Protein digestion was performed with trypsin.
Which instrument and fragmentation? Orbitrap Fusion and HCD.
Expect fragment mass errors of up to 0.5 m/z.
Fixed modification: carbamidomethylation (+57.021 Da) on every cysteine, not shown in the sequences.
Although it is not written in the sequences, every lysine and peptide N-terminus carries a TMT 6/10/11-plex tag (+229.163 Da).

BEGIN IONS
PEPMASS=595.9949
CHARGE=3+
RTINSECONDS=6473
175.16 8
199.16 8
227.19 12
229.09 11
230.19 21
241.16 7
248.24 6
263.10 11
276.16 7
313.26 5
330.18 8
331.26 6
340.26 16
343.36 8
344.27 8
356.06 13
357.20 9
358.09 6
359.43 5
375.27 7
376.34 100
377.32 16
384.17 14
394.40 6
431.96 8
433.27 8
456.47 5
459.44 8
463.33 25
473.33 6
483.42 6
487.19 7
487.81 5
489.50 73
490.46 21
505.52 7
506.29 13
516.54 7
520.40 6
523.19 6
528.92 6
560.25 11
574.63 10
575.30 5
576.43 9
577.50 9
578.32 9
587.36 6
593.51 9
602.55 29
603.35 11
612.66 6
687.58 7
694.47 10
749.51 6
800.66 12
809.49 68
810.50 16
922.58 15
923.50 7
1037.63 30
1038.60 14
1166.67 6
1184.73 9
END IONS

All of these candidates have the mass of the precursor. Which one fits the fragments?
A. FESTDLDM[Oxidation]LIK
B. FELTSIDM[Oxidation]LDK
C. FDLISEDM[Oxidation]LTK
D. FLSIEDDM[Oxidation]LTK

A fits best.

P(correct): 0.99
Identified fragments: {"y1": 376.34, "y2": 489.50, "y3": 602.55, "y4": 749.51, "y4++": 375.27, "b2": 506.29, "b3": 593.51, "b4": 694.47, "b5": 809.49, "b6": 922.58, "b7": 1037.63, "b8": 1184.73, "y1-NH3": 359.43, "b3-H2O": 575.30, "b8-H2O": 1166.67, "y2 iso1": 490.46, "y3 iso1": 603.35, "b5 iso1": 810.50, "b6 iso1": 923.50, "b7 iso1": 1038.60}